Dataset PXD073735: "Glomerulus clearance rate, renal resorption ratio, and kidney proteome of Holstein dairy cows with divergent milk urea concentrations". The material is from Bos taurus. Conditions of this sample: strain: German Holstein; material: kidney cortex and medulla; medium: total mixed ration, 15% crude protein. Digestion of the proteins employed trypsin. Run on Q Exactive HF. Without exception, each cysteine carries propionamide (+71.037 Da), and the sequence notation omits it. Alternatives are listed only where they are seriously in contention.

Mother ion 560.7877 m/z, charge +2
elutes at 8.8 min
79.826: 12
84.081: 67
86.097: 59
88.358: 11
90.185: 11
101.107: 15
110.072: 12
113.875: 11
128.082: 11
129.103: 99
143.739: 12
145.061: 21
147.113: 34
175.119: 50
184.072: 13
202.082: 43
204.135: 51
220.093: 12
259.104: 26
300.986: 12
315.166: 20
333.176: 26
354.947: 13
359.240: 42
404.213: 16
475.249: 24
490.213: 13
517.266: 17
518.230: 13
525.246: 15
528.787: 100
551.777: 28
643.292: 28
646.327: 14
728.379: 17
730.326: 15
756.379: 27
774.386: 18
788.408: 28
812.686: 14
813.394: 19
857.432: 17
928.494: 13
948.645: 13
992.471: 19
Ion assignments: 84.081 -> imm(K-NH3); 101.107 -> a(1)+; 129.103 -> y(1)-H2O+; 147.113 -> y(1)+; 204.135 -> y(2)+; 315.166 -> y(3)-H2O+; 333.176 -> y(3)+; 404.213 -> y(4)+; 475.249 -> y(5)+; 528.787 -> parent-CH4SO++; 551.777 -> parent-H2O++; 646.327 -> b(6)+; 756.379 -> y(8)-H2O+; 774.386 -> y(8)+; 788.408 -> b(8)+; 857.432 -> y(9)-CH4SO+; 992.471 -> y(10)+
Interpretation: KAM(+15.99)EAVAAQ(+0.98)GK
Reliability: confident, 99%
Mods: oxidation on M3 and deamidation on Q9; Formula: C46H81N13O17S; Calculated mass: 1119.5594 Da; Precursor error: +1.3 ppm; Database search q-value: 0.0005; Neutral mass: 1119.561 Da